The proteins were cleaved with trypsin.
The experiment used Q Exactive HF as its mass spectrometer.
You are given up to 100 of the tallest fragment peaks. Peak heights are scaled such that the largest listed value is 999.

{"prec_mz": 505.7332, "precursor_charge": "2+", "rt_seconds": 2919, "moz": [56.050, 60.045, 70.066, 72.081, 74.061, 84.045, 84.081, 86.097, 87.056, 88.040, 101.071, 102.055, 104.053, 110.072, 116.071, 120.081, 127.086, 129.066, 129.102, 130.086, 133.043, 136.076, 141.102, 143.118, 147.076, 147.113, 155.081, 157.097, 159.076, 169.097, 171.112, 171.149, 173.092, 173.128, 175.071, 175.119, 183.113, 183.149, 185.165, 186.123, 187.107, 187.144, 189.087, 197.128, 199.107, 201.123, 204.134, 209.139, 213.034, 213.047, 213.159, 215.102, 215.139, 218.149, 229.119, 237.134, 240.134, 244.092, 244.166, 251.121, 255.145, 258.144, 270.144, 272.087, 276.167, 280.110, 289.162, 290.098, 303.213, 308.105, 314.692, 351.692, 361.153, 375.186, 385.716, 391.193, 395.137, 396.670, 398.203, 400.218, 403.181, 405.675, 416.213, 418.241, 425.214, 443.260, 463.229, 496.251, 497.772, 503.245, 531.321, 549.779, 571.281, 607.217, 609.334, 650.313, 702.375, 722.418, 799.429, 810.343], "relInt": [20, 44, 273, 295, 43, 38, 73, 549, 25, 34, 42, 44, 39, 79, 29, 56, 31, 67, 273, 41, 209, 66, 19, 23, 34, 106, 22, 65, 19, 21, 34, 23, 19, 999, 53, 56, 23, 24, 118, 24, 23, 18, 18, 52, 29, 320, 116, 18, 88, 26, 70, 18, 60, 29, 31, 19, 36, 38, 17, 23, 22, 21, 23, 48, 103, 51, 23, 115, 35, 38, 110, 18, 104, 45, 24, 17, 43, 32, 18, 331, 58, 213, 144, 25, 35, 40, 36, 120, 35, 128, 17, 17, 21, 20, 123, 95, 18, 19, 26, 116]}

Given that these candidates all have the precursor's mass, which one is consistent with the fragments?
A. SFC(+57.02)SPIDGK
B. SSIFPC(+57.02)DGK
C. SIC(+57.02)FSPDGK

C; SIC(+57.02)FSPDGK.

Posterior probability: 0.99
What each peak is: a2 at 173.128 | imm. L/I at 86.097 | b2 at 201.123 | y1-H2O at 129.102 | imm. P at 70.066 | y7^2 at 405.675 | imm. C(cam) at 133.043 | y4 at 416.213 | y5 at 503.245 | y7 at 810.343 | y2 at 204.134 | y1 at 147.113 | b3 at 361.153 | y6 at 650.313 | imm. K-NH3 at 84.081 | imm. F at 120.081 | int. C(+57.02)F-CO at 280.110 | a1 at 60.045 | int. C(+57.02)FS at 395.137 | y1-NH3 at 130.086 | int. C(+57.02)F at 308.105 | imm. D at 88.040 | y7-H2O^2 at 396.670 | y2-H2O at 186.123 | y2-NH3 at 187.107 | b2-H2O at 183.113 | y4-H2O at 398.203
Probably co-isolated: SSDIIASYR [z=2] - b2 at 175.071 | y1 at 175.119 | b3 at 290.098 | b4 at 403.181 | y3 at 425.214 | y4 at 496.251 | y5 at 609.334 | y6 at 722.418